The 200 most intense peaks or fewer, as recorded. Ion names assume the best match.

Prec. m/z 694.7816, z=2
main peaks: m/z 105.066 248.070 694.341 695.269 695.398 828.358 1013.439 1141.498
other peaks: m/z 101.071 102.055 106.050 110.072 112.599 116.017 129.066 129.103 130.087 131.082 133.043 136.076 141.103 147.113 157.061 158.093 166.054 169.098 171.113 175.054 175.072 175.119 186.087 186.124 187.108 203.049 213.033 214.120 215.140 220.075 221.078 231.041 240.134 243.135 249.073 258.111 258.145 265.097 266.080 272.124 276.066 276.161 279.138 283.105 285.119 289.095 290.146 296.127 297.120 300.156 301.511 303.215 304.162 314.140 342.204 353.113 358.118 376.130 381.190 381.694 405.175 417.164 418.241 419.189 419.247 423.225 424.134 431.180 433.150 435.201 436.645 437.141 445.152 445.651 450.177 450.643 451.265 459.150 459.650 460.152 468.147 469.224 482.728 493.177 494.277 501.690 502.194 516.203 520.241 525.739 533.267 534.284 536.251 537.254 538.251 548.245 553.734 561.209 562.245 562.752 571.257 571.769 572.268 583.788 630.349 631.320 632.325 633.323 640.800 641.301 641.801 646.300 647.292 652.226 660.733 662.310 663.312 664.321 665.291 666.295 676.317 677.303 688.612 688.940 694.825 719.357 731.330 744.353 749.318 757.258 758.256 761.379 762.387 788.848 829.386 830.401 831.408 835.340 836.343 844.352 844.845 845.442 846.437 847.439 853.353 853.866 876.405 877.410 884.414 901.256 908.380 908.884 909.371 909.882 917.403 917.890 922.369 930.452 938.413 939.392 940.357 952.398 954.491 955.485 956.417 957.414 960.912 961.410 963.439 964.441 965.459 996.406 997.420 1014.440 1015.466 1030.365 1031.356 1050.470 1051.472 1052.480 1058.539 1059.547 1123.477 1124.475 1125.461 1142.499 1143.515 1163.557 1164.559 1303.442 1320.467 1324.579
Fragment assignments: [(175.119, "y1 +R"), (304.162, "y2 +E"), (435.201, "y3 +M"), (536.251, "y4 +T"), (665.291, "y5 +E"), (828.358, "y6 +Y"), (956.417, "y7 +Q"), (1013.439, "y8 +G"), (1141.498, "y9 +Q"), (571.257, "y9++"), (248.070, "b2 +SC(cam)"), (376.130, "b3 +Q"), (433.150, "b4 +G"), (561.209, "b5 +Q"), (158.093, "y1-NH3"), (938.413, "y7-H2O"), (939.392, "y7-NH3"), (996.406, "y8-NH3"), (1123.477, "y9-H2O"), (1124.475, "y9-NH3"), (562.245, "y9-H2O++"), (358.118, "b3-H2O"), (220.075, "a2"), (101.071, "Imm-Q"), (102.055, "Imm-E"), (133.043, "Imm-C(cam)"), (136.076, "Imm-Y"), (221.078, "a2 M+1"), (249.073, "b2 M+1"), (537.254, "y4 M+1"), (562.752, "y9-H2O++ M+1"), (666.295, "y5 M+1"), (957.414, "y7 M+1"), (1014.440, "y8 M+1"), (1142.499, "y9 M+1")]
Top hit: SC(cam)QGQYETMER
Match probability: 99%
Mods: carbamidomethylation on C2
Theoretical neutral mass: 1387.5496 Da
Precursor error: -0.7 ppm
Protein: TBC1 domain family member 10A (TBC1D10A, A0A8V0X4R4)
Stretches of unproven order: S1-C2
Further peaks fit a co-eluting peptide: C(cam)SQEDHC(cam)LSSDVEDDRK [z=3] - y1 147.113, y2 303.215, y3 418.241, y4 533.267, y5 662.310, b6 757.258, y6 761.379, y7 876.405, y8 963.439, y9 1050.470, y10 1163.557

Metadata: The proteins had been digested by trypsin. Which instrument and fragmentation? Q Exactive and HCD.